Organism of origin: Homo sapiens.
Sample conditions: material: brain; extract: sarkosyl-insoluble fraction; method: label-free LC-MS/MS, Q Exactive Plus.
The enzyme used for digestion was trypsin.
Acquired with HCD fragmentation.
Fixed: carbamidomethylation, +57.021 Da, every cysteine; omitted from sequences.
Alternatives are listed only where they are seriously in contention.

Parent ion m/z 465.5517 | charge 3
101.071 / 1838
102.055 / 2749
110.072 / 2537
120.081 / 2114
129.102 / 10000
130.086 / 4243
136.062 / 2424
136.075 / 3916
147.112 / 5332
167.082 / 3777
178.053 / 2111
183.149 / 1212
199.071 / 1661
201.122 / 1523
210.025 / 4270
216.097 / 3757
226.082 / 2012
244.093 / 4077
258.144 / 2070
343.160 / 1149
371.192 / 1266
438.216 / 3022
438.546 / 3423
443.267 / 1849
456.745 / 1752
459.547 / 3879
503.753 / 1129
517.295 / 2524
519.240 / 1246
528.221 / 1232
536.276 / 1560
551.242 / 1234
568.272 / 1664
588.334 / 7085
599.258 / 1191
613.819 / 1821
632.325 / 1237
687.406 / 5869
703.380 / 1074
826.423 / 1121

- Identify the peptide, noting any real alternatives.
  QMERAM(ox)LENEK
Confidence in the match: 99%

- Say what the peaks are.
  a1	101.07
imm E	102.06
y1-H2O	129.10
y1-NH3	130.09
y1	147.11
y2-H2O	258.14
parent-H2O^3	459.55
y8^2	503.75
y4	519.24
b4-NH3	528.22
y9-CH4SO^2	536.28
b9-H2O^2	551.24
y9^2	568.27
b5-NH3	599.26
y5	632.33
Likely co-fragmented peptide: NEVAAEVAK (2+, m/z 465.75): b2 244.09, b3 343.16, y5 517.30, y6 588.33, y7 687.41